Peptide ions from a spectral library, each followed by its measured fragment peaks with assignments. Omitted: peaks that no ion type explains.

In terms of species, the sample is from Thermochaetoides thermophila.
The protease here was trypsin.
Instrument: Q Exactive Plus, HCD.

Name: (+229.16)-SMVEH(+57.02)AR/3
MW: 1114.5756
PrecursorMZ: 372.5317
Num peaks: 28
110.071 39 H immonium
112.087 9 R-NH3 immonium
158.092 14 y1-NH3
175.119 60 y1
220.622 29 y3(2+)
229.130 6 y2-NH3
230.170 58 whole tag
246.156 50 y2
266.124 12 int. H(+57.02)A
276.138 14 y4-H2O(2+)
285.143 7 y4(2+)
289.207 11 a1
306.120 19 int. EH(+57.02)-H2O
317.202 66 b1
324.130 16 int. EH(+57.02)
420.247 30 a2
423.210 16 y3-NH3
430.232 8 b2-H2O
440.236 62 y3
448.242 100 b2
519.316 18 a3
547.312 34 b3
551.269 15 y4-H2O
569.279 50 y4
648.361 11 a4
668.349 19 y5
676.354 22 b4
799.387 6 y6
Probability correct: 90%

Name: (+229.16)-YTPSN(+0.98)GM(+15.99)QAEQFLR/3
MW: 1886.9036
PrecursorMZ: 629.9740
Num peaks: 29
120.080 22 F immonium
136.075 9 Y immonium
175.119 45 y1
230.169 35 whole tag
276.100 10 int. M(+15.99)Q
288.202 18 y2
365.237 17 a1
393.232 26 b1
435.270 22 y3
466.285 8 a2
494.280 86 b2
546.302 11 y4-NH3
563.329 47 y4
623.973 8 precursor-H2O(3+)
650.366 10 a4
660.352 12 b4-H2O
674.358 9 y5-H2O
678.365 48 b4
692.371 100 y5
763.408 90 y6
793.393 34 b5
822.418 13 a6
832.402 21 b6-H2O
850.412 86 b6
873.452 10 y7-H2O
874.443 32 y7-NH3
891.467 53 y7
933.447 9 b7-CH4SO
997.448 17 b7
Probability correct: 99%

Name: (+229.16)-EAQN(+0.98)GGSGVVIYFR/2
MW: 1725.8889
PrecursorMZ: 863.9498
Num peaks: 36
120.080 6 F immonium
136.075 15 Y immonium
158.092 5 y1-NH3
175.119 37 y1
230.170 61 whole tag
305.160 13 y2-NH3
322.187 6 y2
331.217 24 a1
359.212 45 b1
402.253 6 a2
430.249 24 b2
468.223 13 y3-NH3
485.250 12 y3
558.306 20 b3
598.334 7 y4
673.335 71 b4
697.401 7 y5
730.355 5 b5
787.377 7 b6
853.494 10 y7
854.944 22 precursor-H2O(2+)
855.440 28 precursor-NH3(2+)
874.409 11 b7
931.430 37 b8
940.519 7 y8
997.542 7 y9
1002.500 10 a9
1030.499 40 b9
1054.567 100 y10
1129.567 36 b10
1169.595 21 y11
1242.653 24 b11
1280.621 5 y12-NH3
1297.653 19 y12
1368.689 30 y13
1405.721 8 b12
Probability correct: 99%